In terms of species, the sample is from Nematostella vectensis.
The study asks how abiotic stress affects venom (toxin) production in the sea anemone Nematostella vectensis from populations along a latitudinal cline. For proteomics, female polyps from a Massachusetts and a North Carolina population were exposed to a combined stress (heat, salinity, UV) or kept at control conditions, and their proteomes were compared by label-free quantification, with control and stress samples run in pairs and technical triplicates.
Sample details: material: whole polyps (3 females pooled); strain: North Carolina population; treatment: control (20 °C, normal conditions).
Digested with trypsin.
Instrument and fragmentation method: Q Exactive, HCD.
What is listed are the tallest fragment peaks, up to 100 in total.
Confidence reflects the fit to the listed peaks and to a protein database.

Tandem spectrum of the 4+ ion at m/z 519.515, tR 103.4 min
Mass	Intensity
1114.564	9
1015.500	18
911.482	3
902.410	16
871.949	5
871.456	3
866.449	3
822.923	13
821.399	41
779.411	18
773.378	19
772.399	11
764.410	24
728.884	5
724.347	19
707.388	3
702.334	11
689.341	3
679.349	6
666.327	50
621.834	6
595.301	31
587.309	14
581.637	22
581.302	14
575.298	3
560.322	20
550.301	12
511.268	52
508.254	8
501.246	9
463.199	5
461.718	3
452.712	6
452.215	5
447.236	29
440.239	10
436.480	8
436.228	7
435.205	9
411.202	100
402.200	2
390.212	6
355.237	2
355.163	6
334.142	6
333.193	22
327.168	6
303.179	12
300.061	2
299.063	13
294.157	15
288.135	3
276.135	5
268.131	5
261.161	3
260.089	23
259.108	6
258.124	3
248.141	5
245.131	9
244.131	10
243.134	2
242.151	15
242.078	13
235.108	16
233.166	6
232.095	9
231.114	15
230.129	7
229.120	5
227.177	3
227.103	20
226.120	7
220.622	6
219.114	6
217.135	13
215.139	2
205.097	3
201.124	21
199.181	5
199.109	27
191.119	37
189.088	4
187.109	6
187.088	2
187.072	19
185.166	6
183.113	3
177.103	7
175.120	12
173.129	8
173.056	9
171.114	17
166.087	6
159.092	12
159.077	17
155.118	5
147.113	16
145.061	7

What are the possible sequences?
ADFPTSVDKVLEADFHQR
How sure: 99%
Lower-ranked matches: none close

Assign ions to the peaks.
- a2, 159.077
- y1, 175.120
- b2, 187.072
- y3++, 220.622
- y4++, 294.157
- y2, 303.179
- b3, 334.142
- y15++++, 436.228
- y15++++ M+1, 436.480
- y3, 440.239
- y8++, 508.254
- y15+++, 581.302
- y15+++ M+1, 581.637
- y4, 587.309
- y10++, 621.834
- y11++, 679.349
- y5, 702.334
- y12++, 728.884
- y13++, 772.399
- y6, 773.378
- y14++, 822.923
- y15++, 871.456
- y7, 902.410
- y8, 1015.500
- y9, 1114.564